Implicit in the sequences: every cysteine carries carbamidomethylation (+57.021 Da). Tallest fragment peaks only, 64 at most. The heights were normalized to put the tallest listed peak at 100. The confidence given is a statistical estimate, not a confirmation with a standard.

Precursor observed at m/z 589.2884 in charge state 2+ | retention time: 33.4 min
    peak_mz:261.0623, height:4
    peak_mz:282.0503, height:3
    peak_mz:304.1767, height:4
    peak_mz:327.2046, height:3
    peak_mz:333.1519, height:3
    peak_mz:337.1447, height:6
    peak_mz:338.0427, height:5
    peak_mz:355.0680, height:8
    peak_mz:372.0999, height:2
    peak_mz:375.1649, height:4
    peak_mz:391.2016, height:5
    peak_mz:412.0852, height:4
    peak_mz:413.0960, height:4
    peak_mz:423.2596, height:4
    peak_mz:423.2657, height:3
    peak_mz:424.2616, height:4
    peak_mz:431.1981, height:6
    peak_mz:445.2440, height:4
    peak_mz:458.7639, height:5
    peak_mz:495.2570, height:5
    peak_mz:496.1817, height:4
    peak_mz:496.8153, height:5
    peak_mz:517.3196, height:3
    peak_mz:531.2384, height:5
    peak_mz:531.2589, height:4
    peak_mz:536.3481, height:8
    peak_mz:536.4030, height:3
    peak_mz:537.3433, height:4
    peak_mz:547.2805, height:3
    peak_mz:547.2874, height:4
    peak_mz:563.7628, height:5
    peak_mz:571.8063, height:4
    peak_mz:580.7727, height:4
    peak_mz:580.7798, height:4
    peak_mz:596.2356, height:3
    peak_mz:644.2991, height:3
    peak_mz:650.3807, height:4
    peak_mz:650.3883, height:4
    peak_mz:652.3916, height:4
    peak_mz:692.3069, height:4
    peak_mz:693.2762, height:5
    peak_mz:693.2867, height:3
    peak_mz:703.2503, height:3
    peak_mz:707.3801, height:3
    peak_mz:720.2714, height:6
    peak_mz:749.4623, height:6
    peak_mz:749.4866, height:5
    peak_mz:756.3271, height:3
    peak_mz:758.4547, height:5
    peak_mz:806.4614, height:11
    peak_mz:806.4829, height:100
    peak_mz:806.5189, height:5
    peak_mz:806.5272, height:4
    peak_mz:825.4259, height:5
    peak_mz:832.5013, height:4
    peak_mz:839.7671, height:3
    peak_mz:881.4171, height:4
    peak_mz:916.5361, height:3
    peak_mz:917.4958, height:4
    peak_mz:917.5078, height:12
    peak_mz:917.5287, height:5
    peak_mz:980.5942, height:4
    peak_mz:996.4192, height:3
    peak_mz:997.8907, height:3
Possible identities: {"Y(ph)QGVNLYIK": "confident"}
Modified residues: phosphorylation on Y1 | Calculated monoisotopic mass: 1176.5580 Da | Precursor error: +3.6 ppm | Share of listed intensity explained: 43% | Cleavages seen: 5 of 8 | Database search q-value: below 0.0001 | Organism: Homo sapiens | Precursor neutral mass: 1176.562 Da | Residues whose order the peaks leave open: Y1-Q2, Y7-K9
Interpreted peaks:
- 327.2046: internal-VNL
- 355.0680: b2-NH3
- 372.0999: b2
- 391.2016: internal-NLY
- 412.0852: b3-NH3
- 423.2596: y3
- 536.3481: y4
- 580.7727: parent-NH3^2+
- 650.3883: y5
- 749.4623: y6
- 806.4829: y7
- 917.5078: y8-NH3

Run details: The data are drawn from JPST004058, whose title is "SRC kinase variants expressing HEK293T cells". The analysed material came from Homo sapiens. Conditions of this sample: strain: HEK293T; material: cell lysate; extract: TiO2 phosphopeptide enrichment. Peptides were generated by digestion with trypsin.